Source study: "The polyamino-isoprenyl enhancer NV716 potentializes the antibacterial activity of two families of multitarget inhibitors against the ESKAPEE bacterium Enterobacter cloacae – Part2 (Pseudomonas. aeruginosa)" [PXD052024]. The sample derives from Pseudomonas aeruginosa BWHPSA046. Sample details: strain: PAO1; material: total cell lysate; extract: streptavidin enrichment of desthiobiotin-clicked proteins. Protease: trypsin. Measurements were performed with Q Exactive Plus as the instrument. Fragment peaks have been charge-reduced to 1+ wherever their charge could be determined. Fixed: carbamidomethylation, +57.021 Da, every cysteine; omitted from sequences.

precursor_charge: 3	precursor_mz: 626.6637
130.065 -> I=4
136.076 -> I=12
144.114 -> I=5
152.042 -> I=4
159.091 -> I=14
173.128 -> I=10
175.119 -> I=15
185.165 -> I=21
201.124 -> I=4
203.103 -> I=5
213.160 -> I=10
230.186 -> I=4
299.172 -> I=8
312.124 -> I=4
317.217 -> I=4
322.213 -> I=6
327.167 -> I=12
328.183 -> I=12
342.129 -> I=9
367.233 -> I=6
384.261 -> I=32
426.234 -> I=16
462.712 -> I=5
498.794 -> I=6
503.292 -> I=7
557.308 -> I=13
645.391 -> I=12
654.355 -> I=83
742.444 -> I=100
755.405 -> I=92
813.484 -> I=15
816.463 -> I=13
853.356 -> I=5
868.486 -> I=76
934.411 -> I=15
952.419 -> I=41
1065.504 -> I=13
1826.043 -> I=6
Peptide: VETHPDSWIAPSAAVIGK, strong
Formula: C85H132N22O26 | Precursor error: +0.5 ppm | Intensity explained: 34% | Bond coverage: 5 of 17 | Source protein: Uncharacterized protein PA3753 (PA3753, P40882) | Position in protein: 10-27 | Precursor neutral mass: 1876.969 Da
Peak annotations: 159.091: Imm-W, 201.124: a2, 317.217: y3, 327.167: int(APSA), 426.234: int(PSAAV), 645.391: y7, 742.444: y8, 813.484: y9, 934.411: b8-H2O, 952.419: b8, 1065.504: b9